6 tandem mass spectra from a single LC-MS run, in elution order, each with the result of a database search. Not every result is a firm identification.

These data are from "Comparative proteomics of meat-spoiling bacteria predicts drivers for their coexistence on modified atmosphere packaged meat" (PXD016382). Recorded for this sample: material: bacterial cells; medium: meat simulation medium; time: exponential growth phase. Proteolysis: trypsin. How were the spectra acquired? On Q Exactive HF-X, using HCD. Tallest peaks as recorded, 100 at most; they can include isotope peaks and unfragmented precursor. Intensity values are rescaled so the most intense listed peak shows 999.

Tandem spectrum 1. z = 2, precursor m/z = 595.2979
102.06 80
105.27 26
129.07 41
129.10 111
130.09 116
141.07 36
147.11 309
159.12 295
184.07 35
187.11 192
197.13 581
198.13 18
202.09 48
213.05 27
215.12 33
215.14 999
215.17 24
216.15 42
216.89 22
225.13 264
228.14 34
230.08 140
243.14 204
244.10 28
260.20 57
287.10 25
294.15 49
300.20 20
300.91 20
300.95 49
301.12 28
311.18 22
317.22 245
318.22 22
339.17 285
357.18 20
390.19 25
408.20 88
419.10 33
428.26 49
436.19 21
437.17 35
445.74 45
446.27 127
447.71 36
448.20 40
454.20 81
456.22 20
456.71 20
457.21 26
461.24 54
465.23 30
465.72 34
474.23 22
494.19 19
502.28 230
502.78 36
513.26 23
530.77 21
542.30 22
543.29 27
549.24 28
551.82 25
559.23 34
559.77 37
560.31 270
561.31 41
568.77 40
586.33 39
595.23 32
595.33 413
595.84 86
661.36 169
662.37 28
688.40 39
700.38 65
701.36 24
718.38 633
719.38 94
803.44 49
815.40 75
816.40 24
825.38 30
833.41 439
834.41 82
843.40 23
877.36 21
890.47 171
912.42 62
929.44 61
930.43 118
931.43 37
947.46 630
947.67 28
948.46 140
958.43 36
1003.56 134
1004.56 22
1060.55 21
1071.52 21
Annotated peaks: a2 215.14, y7 718.38, y9 947.46, y8 833.41, y1 147.11, b3-H2O 339.17, y5 560.31, b2-H2O 225.13, y3 317.22, b2 243.14, y6 661.36, int(ND) 230.08, y9 iso1 948.46, y4 446.27, y9-NH3 930.43, y1-NH3 130.09, y1-H2O 129.10, y7 iso1 719.38, y8 iso1 834.41, b4-H2O 454.20, a1 102.06, y8-H2O 815.40, y7-H2O 700.38, y9-H2O 929.44, y2 260.20, y4-H2O 428.26, int(ND-CO) 202.09, a2 iso1 216.15, y5 iso1 561.31, y9-NH3 iso1 931.43, int(LN) 228.14, y9-NH3++ 465.72, y9-H2O++ 465.23, y6 iso1 662.37, int(NEG) 301.12, int(NE) 244.10, int(NDG) 287.10, y8-H2O iso1 816.40, y7-NH3 701.36, y3 iso1 318.22, y5-H2O 542.30, y9++ 474.23, y10++ 530.77, b3 357.18, y3-NH3 300.20
Putative peptide: ELNDGTNEGLK
Assignment confidence: very strong
Close rivals: none close
Calculated mass: 1188.5622 Da
Mass error: +16.0 ppm
Share of listed intensity explained: 64%
Bonds covered: 10 of 10
Source protein: Carbamoyl phosphate synthase small chain (pyrAA, A0A1D2JX70)
Measured neutral mass: 1188.581 Da

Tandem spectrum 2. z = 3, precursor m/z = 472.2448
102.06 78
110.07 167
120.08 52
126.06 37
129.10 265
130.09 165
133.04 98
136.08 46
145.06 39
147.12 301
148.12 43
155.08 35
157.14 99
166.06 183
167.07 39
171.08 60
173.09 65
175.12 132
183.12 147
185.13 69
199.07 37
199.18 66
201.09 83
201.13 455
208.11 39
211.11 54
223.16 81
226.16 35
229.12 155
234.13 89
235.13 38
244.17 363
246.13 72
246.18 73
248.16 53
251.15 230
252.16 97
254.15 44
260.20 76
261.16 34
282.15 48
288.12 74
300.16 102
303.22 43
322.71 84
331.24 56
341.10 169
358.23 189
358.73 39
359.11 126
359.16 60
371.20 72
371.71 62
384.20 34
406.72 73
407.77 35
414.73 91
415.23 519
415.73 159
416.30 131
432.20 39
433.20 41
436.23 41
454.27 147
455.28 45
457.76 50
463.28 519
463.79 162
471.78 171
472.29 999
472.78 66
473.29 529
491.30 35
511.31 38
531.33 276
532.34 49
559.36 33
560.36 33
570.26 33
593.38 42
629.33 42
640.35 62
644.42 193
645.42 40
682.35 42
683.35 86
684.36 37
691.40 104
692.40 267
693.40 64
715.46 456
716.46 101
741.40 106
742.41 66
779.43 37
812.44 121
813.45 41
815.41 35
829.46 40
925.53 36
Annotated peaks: y1 147.12, y1-H2O 129.10, H immonium 110.07, y1-NH3 130.09, b3-H2O 359.11, y7 812.44, y6 741.40, C(cam) immonium 133.04, a1 102.06, y2 246.18, y7++ 406.72, y6++ 371.20, y6 iso1 742.41, y5 640.35, y1 iso1 148.12, y7 iso1 813.45, y4 511.31, b2-H2O 199.07, y8 925.53
Putative peptide: ESC[Carbamidomethyl]LLATEQHVK
Assignment confidence: very strong
Close rivals: none close
Calculated mass: 1413.6922 Da
Mass error: +14.4 ppm
Share of listed intensity explained: 17%
Bonds covered: 7 of 11
Measured neutral mass: 1413.713 Da

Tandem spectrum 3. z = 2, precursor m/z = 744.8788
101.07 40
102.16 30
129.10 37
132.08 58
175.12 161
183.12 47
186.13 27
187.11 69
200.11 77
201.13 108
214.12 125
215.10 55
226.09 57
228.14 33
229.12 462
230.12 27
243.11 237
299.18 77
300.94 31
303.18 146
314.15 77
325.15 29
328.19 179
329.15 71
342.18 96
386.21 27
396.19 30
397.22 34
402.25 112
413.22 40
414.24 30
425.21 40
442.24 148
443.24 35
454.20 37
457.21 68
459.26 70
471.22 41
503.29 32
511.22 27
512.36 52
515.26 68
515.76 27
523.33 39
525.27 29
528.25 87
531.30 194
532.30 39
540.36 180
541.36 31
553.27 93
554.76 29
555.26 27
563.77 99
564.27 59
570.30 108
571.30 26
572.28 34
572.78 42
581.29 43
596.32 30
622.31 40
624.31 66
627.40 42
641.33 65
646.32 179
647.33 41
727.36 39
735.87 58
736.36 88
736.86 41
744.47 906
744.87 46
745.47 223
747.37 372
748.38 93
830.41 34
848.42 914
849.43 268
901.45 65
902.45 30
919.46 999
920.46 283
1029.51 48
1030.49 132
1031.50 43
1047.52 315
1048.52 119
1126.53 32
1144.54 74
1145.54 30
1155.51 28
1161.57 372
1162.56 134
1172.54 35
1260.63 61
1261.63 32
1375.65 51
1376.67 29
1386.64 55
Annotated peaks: y8 919.46, y7 848.42, b2 229.12, y10 1161.57, y6 747.37, y9 1047.52, y8 iso1 920.46, y7 iso1 849.43, int(NQ) 243.11, y4 531.30, b3 328.19, y5 646.32, y1 175.12, b4 442.24, y2 303.18, y10 iso1 1162.56, y9-NH3 1030.49, int(VN) 214.12, y9 iso1 1048.52, y3 402.25, b5 570.30, a2 201.13, int(VNQ) 342.18, b5-NH3 553.27, y6 iso1 748.38, prec-NH3++ 736.36, int(QA) 200.11, int(NQA) 314.15, y10-NH3 1144.54, int(DVN) 329.15, int(DV-CO) 187.11, y9-H2O++ 515.26, int(DVNQ) 457.21, b6-NH3 624.31, y8-H2O 901.45, b6 641.33, y11 1260.63, prec-H2O++ 735.87, int(DV) 215.10, y9-H2O 1029.51, y9-NH3 iso1 1031.50, y10++ 581.29, y10-NH3++ 572.78, prec-NH3++ iso1 736.86, y5 iso1 647.33, Q immonium 101.07, b4-NH3 425.21, int(VNQA) 413.22, y11-NH3++ 622.31, y4 iso1 532.30, b4 iso1 443.24, y7-H2O 830.41, y10-H2O++ 572.28, int(VQ) 228.14, y11 iso1 1261.63, y10-NH3 iso1 1145.54, y8-H2O iso1 902.45, a4 414.24, int(VN-CO) 186.13, y9-H2O++ iso1 515.76, b2 iso1 230.12, b5 iso1 571.30
Putative peptide: IDVNQATTDEVQR
Assignment confidence: very strong
Close rivals: none close
Calculated mass: 1487.7216 Da
Mass error: +14.4 ppm
Share of listed intensity explained: 74%
Bonds covered: 11 of 12
Source protein: DNA repair protein RecO (recO, A0A1D2LHL8)
Measured neutral mass: 1487.743 Da

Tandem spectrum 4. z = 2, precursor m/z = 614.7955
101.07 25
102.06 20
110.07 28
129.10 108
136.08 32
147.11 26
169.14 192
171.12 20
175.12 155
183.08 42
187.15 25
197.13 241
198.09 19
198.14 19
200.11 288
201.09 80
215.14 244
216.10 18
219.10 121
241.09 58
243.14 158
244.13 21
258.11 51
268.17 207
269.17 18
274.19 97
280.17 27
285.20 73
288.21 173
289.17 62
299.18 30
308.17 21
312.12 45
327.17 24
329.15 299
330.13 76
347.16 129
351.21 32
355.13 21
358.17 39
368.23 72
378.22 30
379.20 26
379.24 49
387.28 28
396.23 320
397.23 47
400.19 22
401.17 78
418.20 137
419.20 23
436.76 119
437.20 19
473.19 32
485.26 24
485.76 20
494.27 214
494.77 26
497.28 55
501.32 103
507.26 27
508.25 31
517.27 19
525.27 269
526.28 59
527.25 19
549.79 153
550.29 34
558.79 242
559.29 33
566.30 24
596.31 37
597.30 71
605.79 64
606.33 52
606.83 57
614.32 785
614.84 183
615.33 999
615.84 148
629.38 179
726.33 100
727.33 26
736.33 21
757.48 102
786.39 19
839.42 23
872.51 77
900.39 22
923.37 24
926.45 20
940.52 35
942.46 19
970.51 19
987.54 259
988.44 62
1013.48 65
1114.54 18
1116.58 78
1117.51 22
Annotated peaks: y2 288.21, y1 175.12, y5 726.33, y8 1013.48, prec-H2O++ 605.79, Y immonium 136.08, y5 iso1 727.33, a1 101.07, b8-H2O 923.37, y4 566.30, y6 839.42, y7 926.45, b2-H2O 198.09, b2 216.10
Putative peptide: QSSSIC[Carbamidomethyl]YDLR
Assignment confidence: strong
Close rivals: none close
Calculated mass: 1227.5554 Da
Mass error: +17.1 ppm
Share of listed intensity explained: 8%
Bonds covered: 7 of 9
Source protein: Carbon-nitrogen family hydrolase (CNY62_01700, A0A1D2L762)
Measured neutral mass: 1227.576 Da

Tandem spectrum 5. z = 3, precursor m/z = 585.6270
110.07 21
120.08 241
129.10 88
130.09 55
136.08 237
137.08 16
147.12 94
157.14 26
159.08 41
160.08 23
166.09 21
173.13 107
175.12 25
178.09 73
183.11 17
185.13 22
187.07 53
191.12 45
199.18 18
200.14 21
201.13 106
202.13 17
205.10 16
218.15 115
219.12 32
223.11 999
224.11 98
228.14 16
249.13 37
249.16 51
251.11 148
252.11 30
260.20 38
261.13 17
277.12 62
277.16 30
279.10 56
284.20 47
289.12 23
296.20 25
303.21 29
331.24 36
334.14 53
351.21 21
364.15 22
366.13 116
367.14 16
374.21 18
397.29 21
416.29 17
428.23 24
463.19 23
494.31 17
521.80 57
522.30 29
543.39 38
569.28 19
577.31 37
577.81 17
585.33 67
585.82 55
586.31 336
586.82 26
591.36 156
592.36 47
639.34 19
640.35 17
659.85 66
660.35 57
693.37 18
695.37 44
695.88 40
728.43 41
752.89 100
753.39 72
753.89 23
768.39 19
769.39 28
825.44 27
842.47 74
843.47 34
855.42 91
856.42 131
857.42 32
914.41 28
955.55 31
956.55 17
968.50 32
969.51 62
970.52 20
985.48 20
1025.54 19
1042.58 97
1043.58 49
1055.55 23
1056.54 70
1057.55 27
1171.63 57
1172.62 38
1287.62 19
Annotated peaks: a2 223.11, F immonium 120.08, Y immonium 136.08, y5 591.36, b2 251.11, b3 366.13, y2 218.15, y2-NH3 201.13, y13++ 752.89, a2 iso1 224.11, y9 1042.58, y1 147.12, y1-H2O 129.10, y7 842.47, y13++ iso1 753.39, y11++ 659.85, int(FE) 277.12, y9++ 521.80, y11++ iso1 660.35, y10 1171.63, int(YD) 279.10, y1-NH3 130.09, int(DA) 187.07, int(DAF) 334.14, int(YI-CO) 249.16, y9 iso1 1043.58, y5 iso1 592.36, int(AF-CO) 191.12, y12++ 695.37, int(DA-CO) 159.08, y6 728.43, y12++ iso1 695.88, int(FE-CO) 249.13, y10-H2O++ 577.31, y3 331.24, y7 iso1 843.47, int(AF) 219.12, y8 955.55, int(YI) 277.16, int(NH) 252.11, y9++ iso1 522.30, y7-NH3 825.44, int(IA-CO) 157.14, y13++ iso2 753.89, int(DAFE) 463.19, int(FES) 364.15, int(IA) 185.13, y2-H2O 200.14, H immonium 110.07, int(PYI) 374.21, y2-NH3 iso1 202.13, y10-H2O++ iso1 577.81, y4 494.31, y8 iso1 956.55, int(PY) 261.13, b3 iso1 367.14, Y immonium iso1 137.08, int(IN) 228.14
Putative peptide: SYDAFESINHPYIAK
Assignment confidence: very strong
Close rivals: none close
Calculated mass: 1753.8312 Da
Mass error: +15.9 ppm
Share of listed intensity explained: 70%
Bonds covered: 13 of 14
Source protein: asparaginase (ansA, A0A1D2KG74)
Measured neutral mass: 1753.859 Da

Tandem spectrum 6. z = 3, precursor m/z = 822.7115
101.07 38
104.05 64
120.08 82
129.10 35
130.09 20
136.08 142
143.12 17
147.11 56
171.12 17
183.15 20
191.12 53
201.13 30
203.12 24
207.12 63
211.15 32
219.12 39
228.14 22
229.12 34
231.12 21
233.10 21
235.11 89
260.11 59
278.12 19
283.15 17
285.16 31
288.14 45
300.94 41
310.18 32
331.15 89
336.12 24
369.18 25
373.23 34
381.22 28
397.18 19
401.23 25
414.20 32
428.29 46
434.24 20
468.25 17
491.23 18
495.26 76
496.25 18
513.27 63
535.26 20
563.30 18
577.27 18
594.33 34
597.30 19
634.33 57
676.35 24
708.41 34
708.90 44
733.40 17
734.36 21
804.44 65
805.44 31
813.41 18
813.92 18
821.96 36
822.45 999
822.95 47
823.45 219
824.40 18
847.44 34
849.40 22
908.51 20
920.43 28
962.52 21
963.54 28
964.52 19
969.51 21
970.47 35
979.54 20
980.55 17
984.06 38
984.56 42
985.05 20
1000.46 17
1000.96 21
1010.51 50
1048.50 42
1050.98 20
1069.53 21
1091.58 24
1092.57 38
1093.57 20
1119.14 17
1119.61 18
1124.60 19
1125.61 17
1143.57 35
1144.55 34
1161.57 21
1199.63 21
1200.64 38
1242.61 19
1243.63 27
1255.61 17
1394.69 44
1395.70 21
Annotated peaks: Y immonium 136.08, b2 235.11, F immonium 120.08, M immonium 104.05, a2 207.12, y1 147.11, Q immonium 101.07, y1-H2O 129.10, y10-H2O 1143.57, y10-NH3 1144.55, y2 310.18, y8 920.43, y17++ iso1 1000.96, y10 1161.57, y6 734.36, y18++ 1050.98, y1-NH3 130.09, y5 597.30, y4 468.25, y17++ 1000.46
Putative peptide: YAMTGM[Oxidation]QMDLFLQADHEGTYK
Assignment confidence: weak
Close rivals: YAMTGMQM[Oxidation]DLFLQADHEGTYK, weak
The peaks do not settle the modification site.
Source protein: Quinol oxidase subunit 2 (qoxA, A0A1D2L6J8)
Measured neutral mass: 2465.113 Da
Probably mixed in: MQALGYAYAM[Oxidation]VPAIK, 2+, precursor 821.93. Ions: b2 260.11, b3 331.15, y4 428.29, y8 908.51, y9 979.54, y11 1199.63